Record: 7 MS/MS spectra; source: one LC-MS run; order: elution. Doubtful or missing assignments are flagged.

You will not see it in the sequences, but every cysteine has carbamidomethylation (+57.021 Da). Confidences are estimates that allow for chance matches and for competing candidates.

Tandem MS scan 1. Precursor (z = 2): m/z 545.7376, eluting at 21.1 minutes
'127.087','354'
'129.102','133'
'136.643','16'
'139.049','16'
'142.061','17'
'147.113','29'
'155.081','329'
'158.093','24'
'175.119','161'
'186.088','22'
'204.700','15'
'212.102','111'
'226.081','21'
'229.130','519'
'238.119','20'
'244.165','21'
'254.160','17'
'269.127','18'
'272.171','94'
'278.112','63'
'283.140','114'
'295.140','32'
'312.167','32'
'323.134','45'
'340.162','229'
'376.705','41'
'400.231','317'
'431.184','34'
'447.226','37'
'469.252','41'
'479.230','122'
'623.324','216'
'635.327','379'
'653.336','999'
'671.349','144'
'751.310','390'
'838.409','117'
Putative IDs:
1. GPGQPSS(ph)PQR (0.98)
Peaks accounted for:
'127.087','354' [a_2]
'129.102','133' [?]
'136.643','16' [?]
'139.049','16' [?]
'142.061','17' [?]
'147.113','29' [?]
'155.081','329' [b_2]
'158.093','24' [y_1-NH3]
'175.119','161' [y_1]
'186.088','22' [internal GQ]
'204.700','15' [?]
'212.102','111' [b_3]
'226.081','21' [?]
'229.130','519' [?]
'238.119','20' [?]
'244.165','21' [?]
'254.160','17' [?]
'269.127','18' [?]
'272.171','94' [?]
'278.112','63' [?]
'283.140','114' [internal PGQ]
'295.140','32' [?]
'312.167','32' [a_4]
'323.134','45' [b_4-NH3]
'340.162','229' [b_4]
'376.705','41' [?]
'400.231','317' [y_3]
'431.184','34' [y_7-H2O++]
'447.226','37' [?]
'469.252','41' [y_4-H3PO4]
'479.230','122' [?]
'623.324','216' [?]
'635.327','379' [?]
'653.336','999' [y_6-H3PO4]
'671.349','144' [?]
'751.310','390' [y_6]
'838.409','117' [y_8-H3PO4]

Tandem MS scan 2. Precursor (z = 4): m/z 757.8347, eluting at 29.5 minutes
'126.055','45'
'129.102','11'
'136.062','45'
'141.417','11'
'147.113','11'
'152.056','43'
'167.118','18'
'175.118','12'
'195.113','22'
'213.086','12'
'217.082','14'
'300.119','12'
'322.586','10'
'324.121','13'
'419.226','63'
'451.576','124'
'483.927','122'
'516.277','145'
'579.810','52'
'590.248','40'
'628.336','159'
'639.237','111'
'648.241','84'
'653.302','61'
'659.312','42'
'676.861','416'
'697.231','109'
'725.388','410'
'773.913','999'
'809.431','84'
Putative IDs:
1. (pyro)-QRS(ph)HSGTS(ph)PDNTAPPPPPPRPQPSHSR (0.30)
2. (pyro)-QRSHS(ph)GTS(ph)PDNTAPPPPPPRPQPSHSR (0.20)
3. (pyro)-QRSHSGT(ph)S(ph)PDNTAPPPPPPRPQPSHSR (0.10)
4. (pyro)-QRSHSGTS(ph)PDNT(ph)APPPPPPRPQPSHSR (0.05)
Peaks accounted for under the best match:
'126.055','45' [?]
'129.102','11' [?]
'136.062','45' [?]
'141.417','11' [?]
'147.113','11' [?]
'152.056','43' [?]
'167.118','18' [internal PP-CO]
'175.118','12' [y_1]
'195.113','22' [internal PP]
'213.086','12' [internal PD]
'217.082','14' [?]
'300.119','12' [?]
'322.586','10' [?]
'324.121','13' [?]
'419.226','63' [y_11+++]
'451.576','124' [y_12+++]
'483.927','122' [y_13+++]
'516.277','145' [y_14+++]
'579.810','52' [y_10++]
'590.248','40' [?]
'628.336','159' [y_11++]
'639.237','111' [?]
'648.241','84' [?]
'653.302','61' [?]
'659.312','42' [?]
'676.861','416' [y_12++]
'697.231','109' [b_12-H2O++]
'725.388','410' [y_13++]
'773.913','999' [y_14++]
'809.431','84' [y_15++]

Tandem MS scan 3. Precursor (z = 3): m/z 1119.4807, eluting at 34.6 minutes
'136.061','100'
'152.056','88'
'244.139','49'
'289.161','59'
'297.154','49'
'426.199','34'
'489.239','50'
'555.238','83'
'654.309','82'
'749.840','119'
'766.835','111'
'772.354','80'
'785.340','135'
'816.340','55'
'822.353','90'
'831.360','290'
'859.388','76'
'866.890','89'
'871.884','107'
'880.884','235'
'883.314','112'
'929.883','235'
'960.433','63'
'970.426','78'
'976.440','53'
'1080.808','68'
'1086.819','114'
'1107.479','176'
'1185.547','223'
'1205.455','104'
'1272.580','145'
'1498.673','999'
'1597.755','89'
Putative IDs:
1. RSS(ph)EEVDGQHPAQEEVPESPQTSGPEAENR (0.60)
2. RS(ph)SEEVDGQHPAQEEVPESPQTSGPEAENR (0.25)
Peaks accounted for under the best match:
'136.061','100' [?]
'152.056','88' [?]
'244.139','49' [b_2]
'289.161','59' [y_2]
'297.154','49' [internal PAQ]
'426.199','34' [internal PAQE]
'489.239','50' [y_4]
'555.238','83' [internal PAQEE]
'654.309','82' [internal PAQEEV]
'749.840','119' [y_14++]
'766.835','111' [b_14-H3PO4++]
'772.354','80' [y_7]
'785.340','135' [b_7-H3PO4]
'816.340','55' [?]
'822.353','90' [?]
'831.360','290' [b_15-H3PO4++]
'859.388','76' [y_8]
'866.890','89' [?]
'871.884','107' [?]
'880.884','235' [b_16-H3PO4++]
'883.314','112' [b_7]
'929.883','235' [b_16++]
'960.433','63' [y_9]
'970.426','78' [b_9-H3PO4]
'976.440','53' [?]
'1080.808','68' [?]
'1086.819','114' [precursor-H3PO4+++]
'1107.479','176' [b_10-H3PO4]
'1185.547','223' [y_11]
'1205.455','104' [b_10]
'1272.580','145' [y_12]
'1498.673','999' [y_14]
'1597.755','89' [y_15]

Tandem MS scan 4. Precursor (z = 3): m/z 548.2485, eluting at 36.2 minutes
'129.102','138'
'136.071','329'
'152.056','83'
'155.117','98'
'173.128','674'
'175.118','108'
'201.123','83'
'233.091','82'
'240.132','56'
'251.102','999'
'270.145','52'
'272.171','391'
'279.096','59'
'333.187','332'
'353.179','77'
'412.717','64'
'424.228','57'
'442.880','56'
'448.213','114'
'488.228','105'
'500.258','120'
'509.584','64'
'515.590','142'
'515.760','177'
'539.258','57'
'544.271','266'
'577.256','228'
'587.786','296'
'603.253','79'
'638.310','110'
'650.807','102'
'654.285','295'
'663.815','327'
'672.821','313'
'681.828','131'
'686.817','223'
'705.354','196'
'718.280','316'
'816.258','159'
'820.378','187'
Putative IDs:
1. SIS(ph)TSGPLDKEDTGR (0.90)
2. S(ph)ISTSGPLDKEDTGR (0.05)
Peaks accounted for under the best match:
'129.102','138' [?]
'136.071','329' [?]
'152.056','83' [?]
'155.117','98' [?]
'173.128','674' [a_2]
'175.118','108' [y_1]
'201.123','83' [b_2]
'233.091','82' [?]
'240.132','56' [?]
'251.102','999' [?]
'270.145','52' [b_3-H3PO4]
'272.171','391' [?]
'279.096','59' [?]
'333.187','332' [y_3]
'353.179','77' [y_6++]
'412.717','64' [?]
'424.228','57' [?]
'442.880','56' [?]
'448.213','114' [y_4]
'488.228','105' [?]
'500.258','120' [?]
'509.584','64' [?]
'515.590','142' [precursor-H3PO4+++]
'515.760','177' [y_9++]
'539.258','57' [?]
'544.271','266' [y_10++]
'577.256','228' [y_5]
'587.786','296' [y_11++]
'603.253','79' [?]
'638.310','110' [y_12++]
'650.807','102' [?]
'654.285','295' [?]
'663.815','327' [?]
'672.821','313' [y_13-H3PO4++]
'681.828','131' [?]
'686.817','223' [?]
'705.354','196' [y_6]
'718.280','316' [?]
'816.258','159' [?]
'820.378','187' [y_7]

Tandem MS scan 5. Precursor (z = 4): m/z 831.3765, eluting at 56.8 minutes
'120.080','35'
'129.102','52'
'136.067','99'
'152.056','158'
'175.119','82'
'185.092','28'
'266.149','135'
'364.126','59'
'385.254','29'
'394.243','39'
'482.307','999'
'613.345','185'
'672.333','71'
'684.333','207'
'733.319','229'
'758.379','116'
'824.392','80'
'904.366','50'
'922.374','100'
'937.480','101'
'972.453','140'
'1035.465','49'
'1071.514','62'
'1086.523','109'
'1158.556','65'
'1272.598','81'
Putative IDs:
1. S(ph)PVKPMDSITS(ph)PSIAELHNSVTNCDPPLR (0.65)
2. S(ph)PVKPMDSITSPS(ph)IAELHNSVTNCDPPLR (0.15)
3. S(ph)PVKPMDSIT(ph)SPSIAELHNSVTNCDPPLR (0.10)
Peaks accounted for under the best match:
'120.080','35' [?]
'129.102','52' [?]
'136.067','99' [?]
'152.056','158' [?]
'175.119','82' [y_1]
'185.092','28' [internal PS]
'266.149','135' [b_3-H3PO4]
'364.126','59' [b_3]
'385.254','29' [y_3]
'394.243','39' [b_4-H3PO4]
'482.307','999' [y_4]
'613.345','185' [?]
'672.333','71' [?]
'684.333','207' [?]
'733.319','229' [?]
'758.379','116' [?]
'824.392','80' [b_8-H3PO4]
'904.366','50' [b_8-H2O]
'922.374','100' [b_8]
'937.480','101' [b_9-H3PO4]
'972.453','140' [y_8]
'1035.465','49' [b_9]
'1071.514','62' [y_9]
'1086.523','109' [?]
'1158.556','65' [y_10]
'1272.598','81' [y_11]

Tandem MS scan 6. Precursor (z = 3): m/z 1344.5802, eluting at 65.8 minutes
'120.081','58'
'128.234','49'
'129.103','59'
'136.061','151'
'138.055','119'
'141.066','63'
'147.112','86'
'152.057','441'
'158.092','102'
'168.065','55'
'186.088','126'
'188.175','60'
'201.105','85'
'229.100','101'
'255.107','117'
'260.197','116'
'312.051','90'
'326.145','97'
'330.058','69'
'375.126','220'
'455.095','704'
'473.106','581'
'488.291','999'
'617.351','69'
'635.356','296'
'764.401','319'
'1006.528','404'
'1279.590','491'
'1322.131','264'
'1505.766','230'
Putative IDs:
1. NASAS(ph)FQELEDKKELS(ph)EESEDEELQLEEFPMLK (0.15)
2. NAS(ph)ASFQELEDKKELS(ph)EESEDEELQLEEFPMLK (0.15)
3. NASASFQELEDKKELS(ph)EES(ph)EDEELQLEEFPMLK (0.15)
4. NASAS(ph)FQELEDKKELSEES(ph)EDEELQLEEFPMLK (0.15)
Peaks accounted for under the best match:
'120.081','58' [F immonium]
'128.234','49' [?]
'129.103','59' [y_1-H2O]
'136.061','151' [?]
'138.055','119' [?]
'141.066','63' [?]
'147.112','86' [y_1]
'152.057','441' [?]
'158.092','102' [a_2]
'168.065','55' [?]
'186.088','126' [b_2]
'188.175','60' [?]
'201.105','85' [internal PM-CO]
'229.100','101' [internal PM]
'255.107','117' [b_3-H2O]
'260.197','116' [y_2]
'312.051','90' [?]
'326.145','97' [b_4-H2O]
'330.058','69' [?]
'375.126','220' [?]
'455.095','704' [?]
'473.106','581' [?]
'488.291','999' [y_4]
'617.351','69' [?]
'635.356','296' [y_5]
'764.401','319' [y_6]
'1006.528','404' [y_8]
'1279.590','491' [?]
'1322.131','264' [?]
'1505.766','230' [y_12]

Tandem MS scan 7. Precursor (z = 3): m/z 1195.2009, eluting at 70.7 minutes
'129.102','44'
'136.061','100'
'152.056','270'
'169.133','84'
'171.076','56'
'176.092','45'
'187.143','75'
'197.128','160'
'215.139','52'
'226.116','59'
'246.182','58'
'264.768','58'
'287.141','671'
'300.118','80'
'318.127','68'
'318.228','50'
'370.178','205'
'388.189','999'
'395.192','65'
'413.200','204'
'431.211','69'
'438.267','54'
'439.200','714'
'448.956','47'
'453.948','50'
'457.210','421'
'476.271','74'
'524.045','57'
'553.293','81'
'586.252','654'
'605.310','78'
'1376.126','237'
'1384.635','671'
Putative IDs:
1. (ac)-MITSELPVLQDSTNETTAHSDAGS(ph)ELEETEVK (0.30)
2. (ac)-MITSELPVLQDSTNETTAHS(ph)DAGSELEETEVK (0.10)
3. (ac)-MITSELPVLQDS(ph)TNETTAHSDAGSELEETEVK (0.05)
Peaks accounted for under the best match:
'129.102','44' [y_1-H2O]
'136.061','100' [?]
'152.056','270' [?]
'169.133','84' [internal PV-CO]
'171.076','56' [?]
'176.092','45' [?]
'187.143','75' [internal IT-CO]
'197.128','160' [internal PV]
'215.139','52' [internal IT]
'226.116','59' [?]
'246.182','58' [y_2]
'264.768','58' [?]
'287.141','671' [b_2]
'300.118','80' [internal TSE-H2O]
'318.127','68' [internal TSE]
'318.228','50' [?]
'370.178','205' [b_3-H2O]
'388.189','999' [b_3]
'395.192','65' [?]
'413.200','204' [?]
'431.211','69' [internal ITSE]
'438.267','54' [internal PVLQ]
'439.200','714' [?]
'448.956','47' [?]
'453.948','50' [?]
'457.210','421' [b_4-H2O]
'476.271','74' [y_4]
'524.045','57' [?]
'553.293','81' [internal PVLQD]
'586.252','654' [b_5-H2O]
'605.310','78' [y_5]
'1376.126','237' [?]
'1384.635','671' [?]

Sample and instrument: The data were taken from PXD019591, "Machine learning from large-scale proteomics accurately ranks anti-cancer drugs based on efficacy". Material from Homo sapiens was analysed. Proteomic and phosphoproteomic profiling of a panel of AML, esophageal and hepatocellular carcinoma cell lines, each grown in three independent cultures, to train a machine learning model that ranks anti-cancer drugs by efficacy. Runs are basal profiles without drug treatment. Recorded for this sample: material: cancer cell line. The proteins were cleaved with trypsin. What were the spectra measured on? Q Exactive Plus.